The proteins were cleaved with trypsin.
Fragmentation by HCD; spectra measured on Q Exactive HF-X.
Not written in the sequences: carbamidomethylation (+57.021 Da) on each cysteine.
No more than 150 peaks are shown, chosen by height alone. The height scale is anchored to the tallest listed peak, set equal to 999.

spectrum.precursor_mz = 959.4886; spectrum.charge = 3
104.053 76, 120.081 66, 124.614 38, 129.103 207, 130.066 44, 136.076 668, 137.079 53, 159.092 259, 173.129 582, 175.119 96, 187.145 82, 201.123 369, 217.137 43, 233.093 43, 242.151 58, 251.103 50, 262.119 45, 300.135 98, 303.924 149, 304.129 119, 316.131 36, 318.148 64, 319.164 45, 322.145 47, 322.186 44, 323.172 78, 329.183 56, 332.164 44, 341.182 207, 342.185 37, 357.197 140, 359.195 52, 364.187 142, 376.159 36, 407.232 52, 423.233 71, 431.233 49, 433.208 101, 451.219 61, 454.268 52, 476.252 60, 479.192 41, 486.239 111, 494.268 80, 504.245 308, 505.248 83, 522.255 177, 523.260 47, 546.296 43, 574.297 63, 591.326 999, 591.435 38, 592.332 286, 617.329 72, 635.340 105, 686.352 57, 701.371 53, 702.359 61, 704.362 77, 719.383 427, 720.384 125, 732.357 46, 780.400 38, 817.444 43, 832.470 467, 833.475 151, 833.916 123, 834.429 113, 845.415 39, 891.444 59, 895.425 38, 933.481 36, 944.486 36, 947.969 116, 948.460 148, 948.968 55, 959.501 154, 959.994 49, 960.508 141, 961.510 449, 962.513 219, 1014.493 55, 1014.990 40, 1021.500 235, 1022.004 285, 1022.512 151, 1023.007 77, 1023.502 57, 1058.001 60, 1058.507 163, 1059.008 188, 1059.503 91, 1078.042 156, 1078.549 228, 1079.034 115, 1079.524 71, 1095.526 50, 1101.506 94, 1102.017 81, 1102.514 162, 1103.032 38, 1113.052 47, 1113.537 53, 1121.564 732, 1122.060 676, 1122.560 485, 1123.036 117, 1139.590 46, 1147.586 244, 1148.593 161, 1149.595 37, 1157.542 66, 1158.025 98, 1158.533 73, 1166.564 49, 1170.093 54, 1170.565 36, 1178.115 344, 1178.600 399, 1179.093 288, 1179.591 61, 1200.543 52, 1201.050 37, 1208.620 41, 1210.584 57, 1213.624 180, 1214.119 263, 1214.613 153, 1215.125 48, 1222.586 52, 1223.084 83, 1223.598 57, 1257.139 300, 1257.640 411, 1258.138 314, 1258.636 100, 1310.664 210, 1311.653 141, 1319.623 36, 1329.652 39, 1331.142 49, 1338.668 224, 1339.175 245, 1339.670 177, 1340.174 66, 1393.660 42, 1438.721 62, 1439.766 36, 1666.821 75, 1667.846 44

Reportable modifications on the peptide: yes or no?
The answer is no.

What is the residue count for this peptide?
The peptide is 24 residues long.

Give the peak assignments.
mz,ion
175.119,y(1)
322.186,y(2)
423.233,y(3)
494.268,y(4)
591.326,y(5)
719.383,y(6)
832.470,y(7)
961.510,y(8)
1147.586,y(9)
574.297,y(9)^2
1310.664,y(10)
1666.821,y(13)
833.916,y(13)^2
947.969,y(15)^2
1021.500,y(16)^2
1078.042,y(17)^2
1121.564,y(18)^2
1178.115,y(19)^2
1213.624,y(20)^2
1257.139,y(21)^2
1338.668,y(22)^2
201.123,b(2)
364.187,b(3)
451.219,b(4)
522.255,b(5)
635.340,b(6)
1438.721,b(13)
701.371,y(6)-H2O
702.359,y(6)-NH3
944.486,y(8)-NH3
1113.052,y(18)-NH3^2
1329.652,y(22)-H2O^2
433.208,b(4)-H2O
504.245,b(5)-H2O
617.329,b(6)-H2O
704.362,b(7)-H2O
817.444,b(8)-H2O
1078.549,b(10)-H2O
1014.493,b(17)-NH3^2
173.129,a(2)
233.093,int. YS-H2O
242.151,int. IQ
251.103,int. YS
262.119,int. FN
316.131,int. WE
357.197,int. PMK
359.195,int. SAIS
376.159,int. FNN
479.192,int. YWE
104.053,Imm-M
120.081,Imm-F
136.076,Imm-Y
159.092,Imm-W
137.079,Imm-Y iso1
505.248,b(5)-H2O iso1
523.260,b(5) iso1
592.332,y(5) iso1
720.384,y(6) iso1
833.475,y(7) iso1
962.513,y(8) iso1
1014.990,b(17)-NH3^2 iso1
1022.004,y(16)^2 iso1
1022.512,y(16)^2 iso2
1023.007,y(16)^2 iso3
1122.060,y(18)^2 iso1
1122.560,y(18)^2 iso2
1148.593,y(9) iso1
1149.595,y(9) iso2
1214.119,y(20)^2 iso1
1214.613,y(20)^2 iso2
1215.125,y(20)^2 iso3
1257.640,y(21)^2 iso1
1258.138,y(21)^2 iso2
1258.636,y(21)^2 iso3
1339.175,y(22)^2 iso1
1339.670,y(22)^2 iso2
1340.174,y(22)^2 iso3

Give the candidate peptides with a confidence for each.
{"SLYSAISLFNNPMKYWEIQPATFR": 0.99}

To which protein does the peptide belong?
Asporin (Aspn, Q99MQ4), residues 335 to 358.

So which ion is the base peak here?
The peak at m/z 591.326 is y(5): the last 5 residues (PATFR), charge 1+.

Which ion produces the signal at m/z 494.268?
The annotation at m/z 494.268 is y(4), which stands for the last 4 residues (ATFR), charge 1+.

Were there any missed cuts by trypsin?
1, on the C-terminal side of K14.